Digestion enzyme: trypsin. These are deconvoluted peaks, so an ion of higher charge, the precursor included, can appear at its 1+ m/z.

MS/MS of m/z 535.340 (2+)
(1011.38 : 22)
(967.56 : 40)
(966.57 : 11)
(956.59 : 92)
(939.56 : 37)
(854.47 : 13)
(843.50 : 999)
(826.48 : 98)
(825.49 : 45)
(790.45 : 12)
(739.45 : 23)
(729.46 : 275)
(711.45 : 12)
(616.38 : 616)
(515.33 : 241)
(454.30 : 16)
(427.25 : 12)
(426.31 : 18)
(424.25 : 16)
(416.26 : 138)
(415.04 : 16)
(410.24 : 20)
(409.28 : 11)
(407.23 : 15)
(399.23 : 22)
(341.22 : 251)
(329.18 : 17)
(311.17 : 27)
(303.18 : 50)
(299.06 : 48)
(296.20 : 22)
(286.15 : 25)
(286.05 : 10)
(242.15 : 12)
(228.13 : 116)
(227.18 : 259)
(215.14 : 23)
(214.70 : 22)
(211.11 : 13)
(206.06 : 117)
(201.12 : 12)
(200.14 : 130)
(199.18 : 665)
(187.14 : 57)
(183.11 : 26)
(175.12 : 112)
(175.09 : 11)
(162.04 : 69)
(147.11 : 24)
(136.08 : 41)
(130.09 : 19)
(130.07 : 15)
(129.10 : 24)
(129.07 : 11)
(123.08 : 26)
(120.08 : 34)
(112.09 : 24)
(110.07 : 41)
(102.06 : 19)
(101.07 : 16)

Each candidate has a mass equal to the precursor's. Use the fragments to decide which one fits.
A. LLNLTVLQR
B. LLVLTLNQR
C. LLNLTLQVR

A, namely LLNLTVLQR. Matched b and y ions: 11 for A, 5 for B and 9 for C.

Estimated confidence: high, 99%
Fragment ions: imm(Q) (101.07); imm(R-NH3) (112.09); y(1) (175.12); internal TV-H2O (183.11); internal LT-CO (187.14); a(2) (199.18); internal LN-CO (200.14); internal TV (201.12); internal LT (215.14); b(2) (227.18); internal LN (228.13); internal LQ (242.15); y(2)-NH3 (286.15); y(2) (303.18); internal NLT-H2O (311.17); internal NLT (329.18); b(3) (341.22); y(3)-NH3 (399.23); y(3) (416.26); a(4) (426.31); b(4) (454.30); y(4) (515.33); y(5) (616.38); y(6)-H2O (711.45); y(6) (729.46); y(7)-H2O (825.49); y(7)-NH3 (826.48); y(7) (843.50); y(8)-NH3 (939.56); y(8) (956.59)